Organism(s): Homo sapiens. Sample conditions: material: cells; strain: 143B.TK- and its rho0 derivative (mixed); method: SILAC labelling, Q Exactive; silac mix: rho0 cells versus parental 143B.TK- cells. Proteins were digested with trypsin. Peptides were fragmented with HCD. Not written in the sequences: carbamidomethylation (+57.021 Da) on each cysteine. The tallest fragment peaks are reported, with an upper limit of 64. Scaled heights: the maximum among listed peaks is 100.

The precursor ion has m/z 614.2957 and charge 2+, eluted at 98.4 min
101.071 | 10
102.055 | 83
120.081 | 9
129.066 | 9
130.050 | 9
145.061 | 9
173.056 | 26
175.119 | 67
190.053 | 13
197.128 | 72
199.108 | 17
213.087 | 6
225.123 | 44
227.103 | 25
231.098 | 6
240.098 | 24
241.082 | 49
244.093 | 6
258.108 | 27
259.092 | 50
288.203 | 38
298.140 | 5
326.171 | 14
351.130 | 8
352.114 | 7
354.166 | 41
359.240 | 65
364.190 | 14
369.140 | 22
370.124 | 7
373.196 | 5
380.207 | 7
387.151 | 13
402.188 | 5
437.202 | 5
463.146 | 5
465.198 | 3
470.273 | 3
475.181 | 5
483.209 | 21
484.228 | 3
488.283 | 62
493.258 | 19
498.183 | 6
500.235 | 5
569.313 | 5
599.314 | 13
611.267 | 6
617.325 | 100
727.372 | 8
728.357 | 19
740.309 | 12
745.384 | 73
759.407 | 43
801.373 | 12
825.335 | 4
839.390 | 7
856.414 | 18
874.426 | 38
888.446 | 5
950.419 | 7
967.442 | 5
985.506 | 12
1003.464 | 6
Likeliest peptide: (-17.03)-QLEEQEEALR
Probability correct: 0.99
PTMs: cyclisation to pyroglutamate on the N-terminus; Precursor error: -0.9 ppm; Intensity explained: 77%; Protein match: Death-inducer obliterator 1 (DIDO1, Q9BTC0); Observed mass: 1226.577 Da; Order not shown by the fragments: Q1-L2
Peaks accounted for:
101.071 | 10 immonium Q
102.055 | 83 immonium E
120.081 | 9 unassigned
129.066 | 9 unassigned
130.050 | 9 unassigned
145.061 | 9 unassigned
173.056 | 26 unassigned
175.119 | 67 y1
190.053 | 13 unassigned
197.128 | 72 a2
199.108 | 17 unassigned
213.087 | 6 unassigned
225.123 | 44 b2
227.103 | 25 unassigned
231.098 | 6 internal EE-CO
240.098 | 24 internal EQ-H2O
241.082 | 49 internal EE-H2O
244.093 | 6 unassigned
258.108 | 27 internal EQ
259.092 | 50 internal EE
288.203 | 38 y2
298.140 | 5 unassigned
326.171 | 14 a3
351.130 | 8 unassigned
352.114 | 7 unassigned
354.166 | 41 b3
359.240 | 65 y3
364.190 | 14 y6-H2O 2+
369.140 | 22 internal EEQ-H2O
370.124 | 7 unassigned
373.196 | 5 y6 2+
380.207 | 7 unassigned
387.151 | 13 internal EEQ
402.188 | 5 unassigned
437.202 | 5 unassigned
463.146 | 5 unassigned
465.198 | 3 b4-H2O
470.273 | 3 y4-H2O
475.181 | 5 unassigned
483.209 | 21 b4
484.228 | 3 unassigned
488.283 | 62 y4
493.258 | 19 unassigned
498.183 | 6 unassigned
500.235 | 5 internal LEEQ
569.313 | 5 unassigned
599.314 | 13 y5-H2O
611.267 | 6 b5
617.325 | 100 y5
727.372 | 8 y6-H2O
728.357 | 19 y6-NH3
740.309 | 12 b6
745.384 | 73 y6
759.407 | 43 unassigned
801.373 | 12 unassigned
825.335 | 4 unassigned
839.390 | 7 unassigned
856.414 | 18 y7-H2O
874.426 | 38 y7
888.446 | 5 unassigned
950.419 | 7 unassigned
967.442 | 5 unassigned
985.506 | 12 unassigned
1003.464 | 6 y8